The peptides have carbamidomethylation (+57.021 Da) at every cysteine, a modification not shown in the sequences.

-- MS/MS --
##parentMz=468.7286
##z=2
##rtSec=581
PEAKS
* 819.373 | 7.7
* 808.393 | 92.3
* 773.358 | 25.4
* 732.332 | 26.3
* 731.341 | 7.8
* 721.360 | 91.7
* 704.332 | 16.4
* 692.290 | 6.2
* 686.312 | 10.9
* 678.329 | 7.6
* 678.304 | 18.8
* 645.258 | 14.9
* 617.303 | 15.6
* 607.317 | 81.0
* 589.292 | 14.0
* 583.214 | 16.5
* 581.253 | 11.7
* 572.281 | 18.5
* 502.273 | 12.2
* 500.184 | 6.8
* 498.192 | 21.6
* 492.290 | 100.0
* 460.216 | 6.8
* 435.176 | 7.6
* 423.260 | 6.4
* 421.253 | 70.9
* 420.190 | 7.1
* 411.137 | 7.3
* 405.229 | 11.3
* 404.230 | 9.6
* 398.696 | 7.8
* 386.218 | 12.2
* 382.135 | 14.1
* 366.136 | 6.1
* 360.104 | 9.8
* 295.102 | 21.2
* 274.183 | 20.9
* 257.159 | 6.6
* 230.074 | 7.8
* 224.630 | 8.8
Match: QSNDAFVR (near certain)
Modified residues: none
Theoretical neutral mass: 935.4461 Da
Backbone bonds with an ion: 6 of 7
Order not shown by the fragments: V7-R8
Annotated peaks: 230.074 [int(ND)], 257.159 [y2-17], 274.183 [y2], 404.230 [y3-17], 421.253 [y3], 460.216 [p-17^2], 492.290 [y4], 498.192 [b5-18], 607.317 [y5], 645.258 [b6-18], 704.332 [y6-17], 721.360 [y6], 808.393 [y7]

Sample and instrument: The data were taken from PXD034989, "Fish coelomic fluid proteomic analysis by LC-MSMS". The protein sample was treated with trypsin for digestion. Acquisition was done on timsTOF Pro.